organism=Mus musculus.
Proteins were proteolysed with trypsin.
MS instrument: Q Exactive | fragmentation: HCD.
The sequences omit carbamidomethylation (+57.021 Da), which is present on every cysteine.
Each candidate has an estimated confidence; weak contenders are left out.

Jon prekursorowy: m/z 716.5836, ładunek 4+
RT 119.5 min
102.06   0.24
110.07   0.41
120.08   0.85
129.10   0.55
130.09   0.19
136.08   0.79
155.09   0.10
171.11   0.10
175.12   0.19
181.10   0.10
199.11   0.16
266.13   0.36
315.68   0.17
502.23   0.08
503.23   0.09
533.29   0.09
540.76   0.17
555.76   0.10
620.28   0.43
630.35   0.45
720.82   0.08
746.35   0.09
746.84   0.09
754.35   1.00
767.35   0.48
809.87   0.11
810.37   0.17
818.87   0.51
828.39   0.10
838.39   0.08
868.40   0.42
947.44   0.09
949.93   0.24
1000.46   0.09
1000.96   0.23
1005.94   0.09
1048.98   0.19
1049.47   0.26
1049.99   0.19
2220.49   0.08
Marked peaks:
175.12  y1
838.39  y6
540.76  y8(2+)
754.35  y12(2+)
503.23  y12(3+)
818.87  y13(2+)
868.40  y14(2+)
949.93  y15(2+)
1000.46  y16(2+)
1048.98  y17(2+)
266.13  b2
620.28  b5
767.35  b6
809.87  y13-H2O(2+)
810.37  y13-NH3(2+)
947.44  b8-H2O
555.76  b9-H2O(2+)
171.11  internal-PT-CO
181.10  internal-PT-H2O
199.11  internal-PT
502.23  internal-PQEF
102.06  imm(E)
110.07  imm(H)
120.08  imm(F)
136.08  imm(Y)
Peptide: HQPQEFPTYVEPTNDEICEAFRR
Confidence: confident
Calculated monoisotopic mass: 2862.3031 Da; Backbone bonds with an ion: 11 of 22; Order not fixed by the main ion series: H1-Q2, P3-E5, P12-D15, E16-I17, C18-R22